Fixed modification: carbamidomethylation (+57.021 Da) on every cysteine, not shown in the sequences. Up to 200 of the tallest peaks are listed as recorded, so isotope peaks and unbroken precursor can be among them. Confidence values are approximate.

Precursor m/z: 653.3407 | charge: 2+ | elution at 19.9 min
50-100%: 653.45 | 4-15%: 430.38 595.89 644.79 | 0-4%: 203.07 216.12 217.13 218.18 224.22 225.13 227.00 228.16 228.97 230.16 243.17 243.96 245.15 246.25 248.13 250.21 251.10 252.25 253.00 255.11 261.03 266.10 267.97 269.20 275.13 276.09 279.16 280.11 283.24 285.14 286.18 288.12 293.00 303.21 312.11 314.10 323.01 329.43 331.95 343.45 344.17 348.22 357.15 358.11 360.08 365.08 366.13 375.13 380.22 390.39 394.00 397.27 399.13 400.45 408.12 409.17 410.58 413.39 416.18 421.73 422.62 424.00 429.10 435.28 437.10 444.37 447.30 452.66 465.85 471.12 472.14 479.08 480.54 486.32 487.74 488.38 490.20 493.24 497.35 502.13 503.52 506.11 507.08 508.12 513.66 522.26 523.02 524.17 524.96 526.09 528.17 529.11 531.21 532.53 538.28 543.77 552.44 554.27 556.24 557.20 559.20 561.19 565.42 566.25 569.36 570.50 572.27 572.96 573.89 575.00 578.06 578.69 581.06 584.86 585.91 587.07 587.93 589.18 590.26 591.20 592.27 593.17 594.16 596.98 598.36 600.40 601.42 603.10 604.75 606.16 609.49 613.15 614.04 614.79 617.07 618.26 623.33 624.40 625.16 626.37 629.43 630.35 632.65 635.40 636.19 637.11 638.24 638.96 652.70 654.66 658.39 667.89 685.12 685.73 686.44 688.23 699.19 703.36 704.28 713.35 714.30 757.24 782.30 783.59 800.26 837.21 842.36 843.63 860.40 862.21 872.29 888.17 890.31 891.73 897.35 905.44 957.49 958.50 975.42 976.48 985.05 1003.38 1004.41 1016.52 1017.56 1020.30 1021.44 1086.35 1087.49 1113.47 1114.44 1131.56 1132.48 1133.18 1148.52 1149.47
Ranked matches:
1. DSEDRLSSLKR (prob. 0.99)
Molecular formula: C52H92N18O21; Precursor error: -1.2 ppm; Share of listed intensity explained: 19%; Bond coverage: 9 of 10; Protein match: Uncharacterized protein YabR (yabR, P37560); Taxon: Bacillus subtilis; Precursor neutral mass: 1304.667 Da; Order not fixed by the main ion series: none
Peak identities: 203.07 is b2, 286.18 is y2-NH3, 303.21 is y2, 314.10 is b3-H2O, 430.38 is y7++, 486.32 is y4-NH3, 487.74 is y8++, 590.26 is y5, 591.20 is y5 13C, 595.89 is y10++, 603.10 is b5, 703.36 is y6, 704.28 is y6 13C, 890.31 is b8, 957.49 is y8-NH3, 958.50 is y8-NH3 13C, 975.42 is a9, 1003.38 is b9, 1004.41 is b9 13C, 1113.47 is b10-H2O, 1114.44 is b10-NH3, 1131.56 is b10, 1132.48 is b10 13C

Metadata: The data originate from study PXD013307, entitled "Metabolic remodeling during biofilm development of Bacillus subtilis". Source species: Bacillus subtilis subsp. subtilis NCIB 3610 = ATCC 6051 = DSM 10. Sample conditions: strain: NCIB 3610; material: pellicle biofilm cells; time: 32 h. Proteins were cut into peptides with trypsin. Fragmentation by HCD. Fragment m/z values are accurate only to about 0.5.